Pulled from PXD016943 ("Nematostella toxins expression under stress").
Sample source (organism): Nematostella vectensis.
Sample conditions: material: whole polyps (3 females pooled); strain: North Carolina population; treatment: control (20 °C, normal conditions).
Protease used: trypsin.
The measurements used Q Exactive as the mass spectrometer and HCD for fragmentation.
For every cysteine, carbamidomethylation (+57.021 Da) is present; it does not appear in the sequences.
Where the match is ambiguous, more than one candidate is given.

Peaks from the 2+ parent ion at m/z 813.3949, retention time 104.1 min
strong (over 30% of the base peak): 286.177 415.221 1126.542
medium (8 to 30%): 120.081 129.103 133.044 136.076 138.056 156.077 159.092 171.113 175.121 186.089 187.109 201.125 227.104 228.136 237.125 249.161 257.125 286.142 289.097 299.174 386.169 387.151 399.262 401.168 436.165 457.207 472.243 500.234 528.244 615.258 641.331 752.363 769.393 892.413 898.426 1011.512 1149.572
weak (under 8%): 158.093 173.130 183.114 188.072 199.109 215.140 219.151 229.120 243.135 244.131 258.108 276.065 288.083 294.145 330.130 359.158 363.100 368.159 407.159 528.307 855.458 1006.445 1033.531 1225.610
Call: LGDDVDLEQIAAETH
Probability correct: 0.99
Mods: none
Monoisotopic mass: 1624.7580 Da
Error: +10.6 ppm
Share of listed intensity explained: 40%
Bonds covered: 13 of 14
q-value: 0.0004
From protein: vesicle-fusing ATPase (NEMVEDRAFT_v1g190325, A7SJ61)
Taxon: Nematostella vectensis
Precursor neutral mass: 1624.775 Da
Peptide ends: one end was not made by the enzyme
Order not shown by the fragments: L1-G2
Identified fragments:
y1: 156.077
b2: 171.113
y2: 257.125
b3: 286.142
int GDD: 288.083
int DDV: 330.130
y3-H2O: 368.159
y3: 386.169
int GDDV: 387.151
b4: 401.168
y4: 457.207
a5: 472.243
b5: 500.234
y5: 528.244
b6: 615.258
y6: 641.331
y7-NH3: 752.363
y7: 769.393
y8: 898.426
y9: 1011.512
y10: 1126.542
y11: 1225.610